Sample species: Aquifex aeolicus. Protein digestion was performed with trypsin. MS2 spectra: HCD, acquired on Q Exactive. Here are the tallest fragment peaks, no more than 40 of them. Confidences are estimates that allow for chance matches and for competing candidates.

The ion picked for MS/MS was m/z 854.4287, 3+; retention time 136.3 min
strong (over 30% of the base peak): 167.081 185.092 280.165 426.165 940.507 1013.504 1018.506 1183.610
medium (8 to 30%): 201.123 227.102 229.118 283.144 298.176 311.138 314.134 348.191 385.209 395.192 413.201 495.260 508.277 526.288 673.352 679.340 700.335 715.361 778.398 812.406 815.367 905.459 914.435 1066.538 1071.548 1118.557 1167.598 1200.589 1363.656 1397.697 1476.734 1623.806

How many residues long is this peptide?
22 residues long.

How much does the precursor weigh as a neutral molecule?
2560.264 Da = 3 × (m/z − 1.00728).

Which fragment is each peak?
- y(6), 715.361
- y(8) +PK, 940.507
- y(9) +M, 1071.548
- y(10) +E, 1200.589
- y(11) +Y, 1363.656
- y(12) +L, 1476.734
- y(13) +F, 1623.806
- y(13)^2, 812.406
- y(15)^2 +SV, 905.459
- y(17)^2 +PE, 1018.506
- y(19)^2 +SL, 1118.557
- y(20)^3 +P, 778.398
- b(2) +LD, 229.118
- b(4) +PS, 413.201
- b(5) +L, 526.288
- y(18)-17^2, 1066.538
- b(4)-18, 395.192
- b(5)-18, 508.277
- a(2), 201.123
- a(3), 298.176
- a(4), 385.209
- int. PS-18, 167.081
- int. PS, 185.092
- int. PE, 227.102
- int. PES, 314.134
- int. PESVFL, 673.352

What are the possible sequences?
#1 LDPSLPESVFLYEMPKPDENLK, 0.99
Apparently also in the isolation window: FYDVGIVVDASGFYR (2+), giving b(2) 311.138, b(3) 426.165, y(6) 700.335, y(7) 815.367, y(8) 914.435, y(9) 1013.504, y(11) 1183.610, y(13) 1397.697